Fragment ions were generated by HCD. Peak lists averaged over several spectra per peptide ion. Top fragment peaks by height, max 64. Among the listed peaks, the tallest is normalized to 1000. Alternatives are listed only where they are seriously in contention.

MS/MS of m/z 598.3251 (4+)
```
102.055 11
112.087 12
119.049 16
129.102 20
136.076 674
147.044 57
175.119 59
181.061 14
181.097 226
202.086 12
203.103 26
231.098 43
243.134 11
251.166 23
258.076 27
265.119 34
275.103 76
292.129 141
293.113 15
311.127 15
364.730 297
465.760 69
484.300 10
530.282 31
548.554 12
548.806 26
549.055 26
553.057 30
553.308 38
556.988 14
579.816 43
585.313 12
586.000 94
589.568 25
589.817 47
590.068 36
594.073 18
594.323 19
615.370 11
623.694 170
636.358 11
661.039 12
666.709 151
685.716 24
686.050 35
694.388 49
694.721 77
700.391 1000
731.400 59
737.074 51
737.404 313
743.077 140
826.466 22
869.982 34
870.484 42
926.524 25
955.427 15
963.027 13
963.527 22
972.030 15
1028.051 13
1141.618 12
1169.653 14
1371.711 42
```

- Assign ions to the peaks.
  - 175.119: y1
- 251.166: y4²⁺
- 615.370: y5
- 364.730: y6²⁺
- 465.760: y8²⁺
- 530.282: y9²⁺
- 579.816: y10²⁺
- 636.358: y11²⁺
- 700.391: y12²⁺
- 556.988: y14³⁺
- 586.000: y15³⁺
- 623.694: y16³⁺
- 666.709: y17³⁺
- 743.077: y19³⁺
- 292.129: b2
- 484.300: y4-NH3
- 869.982: y15-NH3²⁺
- 926.524: y16-NH3²⁺
- 275.103: b2-NH3
- 594.073: precursor-NH3⁴⁺
- 203.103: internal TE-CO
- 231.098: internal TE
- 243.134: internal EL
- 102.055: Imm-E
- 112.087: Imm-R-NH3
- 136.076: Imm-Y
- 594.323: precursor-NH3⁴⁺ M+1
- 870.484: y15-NH3²⁺ M+1

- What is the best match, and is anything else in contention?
  YQTELSLRQLVESDINGLRR (confidence 0.99)